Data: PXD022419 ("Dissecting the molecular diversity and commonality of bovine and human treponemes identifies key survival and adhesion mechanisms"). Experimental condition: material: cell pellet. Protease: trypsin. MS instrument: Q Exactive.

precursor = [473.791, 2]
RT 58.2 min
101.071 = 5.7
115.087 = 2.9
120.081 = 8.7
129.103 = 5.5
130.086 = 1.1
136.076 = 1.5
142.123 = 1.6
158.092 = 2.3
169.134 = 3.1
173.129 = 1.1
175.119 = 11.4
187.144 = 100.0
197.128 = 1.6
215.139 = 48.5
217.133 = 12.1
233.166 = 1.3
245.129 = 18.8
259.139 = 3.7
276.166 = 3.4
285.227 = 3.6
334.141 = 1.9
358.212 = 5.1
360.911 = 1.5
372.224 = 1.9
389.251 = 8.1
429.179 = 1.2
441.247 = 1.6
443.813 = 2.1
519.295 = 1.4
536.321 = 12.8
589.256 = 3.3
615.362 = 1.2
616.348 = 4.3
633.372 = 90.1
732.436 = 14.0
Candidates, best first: {"TLVPFLTR": "confident"}
Mods: none; Chemical formula: C45H75N11O11; Theoretical neutral mass: 945.5648 Da; Matched intensity: 90%; Bonds covered: 6 of 7; Observed mass: 945.567 Da; Order not shown by the fragments: T1-L2
Ion assignments: {"175.119": "y(1) +R", "276.166": "y(2) +T", "389.251": "y(3) +L", "536.321": "y(4) +F", "633.372": "y(5) +P", "732.436": "y(6) +V", "215.139": "b(2) +TL", "158.092": "y(1)-NH3", "259.139": "y(2)-NH3", "372.224": "y(3)-NH3", "519.295": "y(4)-NH3", "615.362": "y(5)-H2O", "616.348": "y(5)-NH3", "358.212": "y(6)-NH3²⁺", "197.128": "b(2)-H2O", "187.144": "a(2)", "217.133": "int. PF-CO", "245.129": "int. PF", "120.081": "imm F"}